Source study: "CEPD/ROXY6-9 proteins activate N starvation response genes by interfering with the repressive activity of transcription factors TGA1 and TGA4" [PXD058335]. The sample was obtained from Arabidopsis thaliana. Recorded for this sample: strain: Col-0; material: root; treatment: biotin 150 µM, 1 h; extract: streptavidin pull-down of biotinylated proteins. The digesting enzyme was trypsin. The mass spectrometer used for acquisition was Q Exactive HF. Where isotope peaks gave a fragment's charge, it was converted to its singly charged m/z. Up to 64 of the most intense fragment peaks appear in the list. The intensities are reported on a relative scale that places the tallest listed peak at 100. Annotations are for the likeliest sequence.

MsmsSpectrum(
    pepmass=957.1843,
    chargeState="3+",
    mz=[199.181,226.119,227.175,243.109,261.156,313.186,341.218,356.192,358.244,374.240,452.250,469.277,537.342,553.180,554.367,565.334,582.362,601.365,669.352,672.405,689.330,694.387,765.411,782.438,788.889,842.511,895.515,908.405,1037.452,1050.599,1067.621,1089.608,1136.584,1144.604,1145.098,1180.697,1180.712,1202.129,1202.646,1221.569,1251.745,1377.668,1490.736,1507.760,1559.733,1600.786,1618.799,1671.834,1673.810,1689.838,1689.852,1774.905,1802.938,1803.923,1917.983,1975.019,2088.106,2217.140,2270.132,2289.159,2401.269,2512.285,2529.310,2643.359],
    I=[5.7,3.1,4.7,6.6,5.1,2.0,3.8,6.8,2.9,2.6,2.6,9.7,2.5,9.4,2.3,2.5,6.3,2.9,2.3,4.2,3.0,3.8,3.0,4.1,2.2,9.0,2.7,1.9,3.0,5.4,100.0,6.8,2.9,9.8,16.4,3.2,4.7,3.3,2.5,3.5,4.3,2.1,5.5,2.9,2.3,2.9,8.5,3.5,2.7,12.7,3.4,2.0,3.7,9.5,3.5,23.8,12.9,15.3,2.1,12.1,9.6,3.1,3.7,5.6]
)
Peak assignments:
261.156: y2+
374.240: y3+
601.365: y5+
672.405: y6+
842.511: y8+
1067.621: y10+
1180.712: y11+
1251.745: y12+
1917.983: y18+
1975.019: y19+
2088.106: y20+
2217.140: y21+
1144.604: y22++
2401.269: y23+
2529.310: y24+
2643.359: y25+
227.175: b2+
341.218: b3+
469.277: b4+
582.362: b5+
782.438: b7+
895.515: b8+
1377.668: b13+
1490.736: b14+
1618.799: b15+
1689.838: b16+
1802.938: b17+
1050.599: y10-NH3+
2512.285: y24-NH3+
452.250: b4-NH3+
565.334: b5-NH3+
765.411: b7-NH3+
1136.584: b11-NH3+
1600.786: b15-H2O+
1671.834: b16-H2O+
199.181: a2+
554.367: a5+
226.119: int PQ
243.109: int NQ
313.186: int QLA
356.192: int LNQ
1145.098: y22++ 13C
Putative peptide: LLNQLAEIGNSSDLQALPQGLANLLNK and a sodium ion in place of a proton (+21.982 Da), position not fixed by the fragments (0.90)